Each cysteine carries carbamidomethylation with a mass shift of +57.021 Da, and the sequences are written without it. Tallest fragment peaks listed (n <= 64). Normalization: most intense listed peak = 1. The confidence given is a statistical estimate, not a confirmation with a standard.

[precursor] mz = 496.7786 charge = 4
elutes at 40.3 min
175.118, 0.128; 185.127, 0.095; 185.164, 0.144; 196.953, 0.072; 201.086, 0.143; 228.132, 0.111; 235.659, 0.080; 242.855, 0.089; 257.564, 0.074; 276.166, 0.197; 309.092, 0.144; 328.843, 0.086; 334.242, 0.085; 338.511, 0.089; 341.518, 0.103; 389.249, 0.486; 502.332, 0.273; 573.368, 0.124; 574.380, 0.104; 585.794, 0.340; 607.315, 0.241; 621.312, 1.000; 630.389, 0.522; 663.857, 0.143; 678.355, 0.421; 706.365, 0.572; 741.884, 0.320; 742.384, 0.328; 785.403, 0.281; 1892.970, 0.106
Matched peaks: y1 (175.12), y2 (276.17), y3 (389.25), y4 (502.33), y5 (573.37), y6 (630.39), b9+++ (328.84), b11++ (585.79), b12++ (621.31), b14++ (706.37), b15++ (741.88), AI internal (185.13), EA internal (201.09), b15++ isotope (742.38)
Potential peptides:
1. GSDRVVVRDGEAIGALLTR	99%
Molecular formula: C83H146N28O28 | Calculated mass: 1983.0861 Da | Mass error: -0.4 ppm | Bonds covered: 9 of 18 | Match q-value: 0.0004 | Protein: Probable cell division protein WhiA (whiA, A0QWV9) | Position in protein: 180-198 | Order taken from the database: G1-D9, G10-E11

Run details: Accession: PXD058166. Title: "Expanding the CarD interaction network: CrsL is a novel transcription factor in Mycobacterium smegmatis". In terms of species, the sample is from Mycolicibacterium smegmatis. Recorded for this sample: material: cells; genotype: CarD-FLAG; treatment: anhydrotetracycline induction; dose: 1 ng/mL anhydrotetracycline; time: stationary phase (24 h); medium: Middlebrook 7H9 with 0.2% glycerol and 0.05% Tween 80; extract: anti-FLAG immunoprecipitation eluate. The protease here was trypsin. The peptide ions were fragmented by HCD; the mass spectrometer was Orbitrap Fusion Lumos.